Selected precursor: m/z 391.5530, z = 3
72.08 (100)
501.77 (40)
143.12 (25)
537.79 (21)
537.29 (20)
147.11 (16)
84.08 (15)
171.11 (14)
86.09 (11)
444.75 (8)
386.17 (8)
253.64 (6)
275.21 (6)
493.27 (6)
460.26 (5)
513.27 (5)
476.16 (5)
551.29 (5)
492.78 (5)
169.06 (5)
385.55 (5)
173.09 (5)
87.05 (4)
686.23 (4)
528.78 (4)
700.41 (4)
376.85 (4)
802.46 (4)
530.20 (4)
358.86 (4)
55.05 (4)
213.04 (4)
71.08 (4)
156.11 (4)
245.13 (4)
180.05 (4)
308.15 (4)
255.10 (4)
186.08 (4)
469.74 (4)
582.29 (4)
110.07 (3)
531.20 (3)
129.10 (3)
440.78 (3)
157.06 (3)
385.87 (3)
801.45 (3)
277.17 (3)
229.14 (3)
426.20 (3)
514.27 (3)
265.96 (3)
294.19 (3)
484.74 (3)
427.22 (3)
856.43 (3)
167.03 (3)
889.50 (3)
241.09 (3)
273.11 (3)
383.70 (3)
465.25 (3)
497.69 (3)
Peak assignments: 72.08 -> imm V | 84.08 -> imm K-NH3 | 86.09 -> imm L/I | 87.05 -> imm N | 110.07 -> imm H | 129.10 -> y1-H2O | 143.12 -> a2 | 147.11 -> y1 | 171.11 -> b2 | 383.70 -> b8++ | 385.55 -> precursor-H2O+++ | 385.87 -> precursor-NH3+++ | 444.75 -> y8++ | 492.78 -> y9-H2O++ | 493.27 -> y9-NH3++ | 501.77 -> y9++ | 528.78 -> y10-NH3++ | 537.29 -> y10++ | 537.79 -> y10++ M+1 | 700.41 -> y6 | 801.45 -> y7
Top hit: VANSTHVGFIK
Posterior probability: 99%
Modifications: none; Molecular formula: C53H85N15O15; Intensity explained: 66%; Bonds covered: 7 of 10; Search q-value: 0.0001; Precursor neutral mass: 1171.637 Da; Order not shown by the fragments: H6-G8, F9-I10

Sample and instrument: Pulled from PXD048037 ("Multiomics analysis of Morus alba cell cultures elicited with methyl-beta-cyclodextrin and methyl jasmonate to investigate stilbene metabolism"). organism=Morus alba. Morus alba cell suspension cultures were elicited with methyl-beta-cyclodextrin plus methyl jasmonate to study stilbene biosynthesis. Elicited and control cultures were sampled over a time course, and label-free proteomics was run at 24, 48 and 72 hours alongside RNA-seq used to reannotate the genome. Sample details: material: suspension culture cells; extract: total protein, phenol extraction, tryptic digest. Proteins were proteolysed with trypsin. Run on 6550 iFunnel Q-TOF LC/MS, fragmented with CID.